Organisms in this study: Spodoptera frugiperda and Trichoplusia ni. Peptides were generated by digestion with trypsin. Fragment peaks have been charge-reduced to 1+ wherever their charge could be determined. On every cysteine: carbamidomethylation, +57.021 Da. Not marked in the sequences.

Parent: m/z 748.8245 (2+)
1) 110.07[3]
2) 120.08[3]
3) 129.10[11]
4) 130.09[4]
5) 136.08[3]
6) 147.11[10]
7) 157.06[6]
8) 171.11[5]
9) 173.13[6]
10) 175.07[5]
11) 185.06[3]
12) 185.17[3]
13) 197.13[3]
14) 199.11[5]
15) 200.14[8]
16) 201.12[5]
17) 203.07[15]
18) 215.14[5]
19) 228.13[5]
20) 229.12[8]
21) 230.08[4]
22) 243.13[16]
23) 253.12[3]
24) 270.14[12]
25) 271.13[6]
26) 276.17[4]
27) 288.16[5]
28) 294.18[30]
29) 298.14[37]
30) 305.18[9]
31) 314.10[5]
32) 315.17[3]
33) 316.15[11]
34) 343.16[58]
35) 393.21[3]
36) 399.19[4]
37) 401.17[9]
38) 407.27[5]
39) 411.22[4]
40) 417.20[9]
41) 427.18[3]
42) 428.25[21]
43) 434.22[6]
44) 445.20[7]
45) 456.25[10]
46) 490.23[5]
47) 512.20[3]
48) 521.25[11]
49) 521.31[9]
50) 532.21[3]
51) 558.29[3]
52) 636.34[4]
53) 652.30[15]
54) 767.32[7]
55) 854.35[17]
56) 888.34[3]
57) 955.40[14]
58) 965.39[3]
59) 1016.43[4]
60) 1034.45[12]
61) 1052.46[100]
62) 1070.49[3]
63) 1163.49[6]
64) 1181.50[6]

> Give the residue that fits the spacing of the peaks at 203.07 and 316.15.
The spacing comes out at 113.08. That corresponds to leucine or isoleucine (L/I), residue mass 113.08.

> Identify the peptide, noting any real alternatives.
N[Deamidated]SLEPTSDMSEGTK
Match probability: 0.99

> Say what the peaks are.
- 129.10: y(1)-H2O
- 130.09: y(1)-NH3
- 147.11: y(1)
- 171.11: PT-CO internal
- 173.13: SL-CO internal
- 175.07: a(2)
- 185.06: b(2)-H2O
- 199.11: PT internal
- 201.12: SL internal
- 203.07: b(2)
- 215.14: LE-CO internal
- 243.13: LE internal
- 288.16: a(3)
- 298.14: b(3)-H2O
- 305.18: y(3)
- 316.15: b(3)
- 401.17: PTSD internal
- 417.20: y(4)-NH3
- 427.18: b(4)-H2O
- 434.22: y(4)
- 445.20: b(4)
- 521.25: y(5)
- 532.21: PTSDM internal
- 652.30: y(6)
- 767.32: y(7)
- 854.35: y(8)
- 955.40: y(9)
- 1034.45: y(10)-H2O
- 1052.46: y(10)
- 1163.49: y(11)-H2O
- 1181.50: y(11)

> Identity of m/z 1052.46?
Ion: y(10). m/z: 1052.46. Corresponds to the last 10 residues (PTSDMSEGTK), charge 1+.

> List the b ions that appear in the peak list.
b2, b3 and b4.

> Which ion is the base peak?
m/z 1052.46 is y(10): the last 10 residues (PTSDMSEGTK), charge 1+.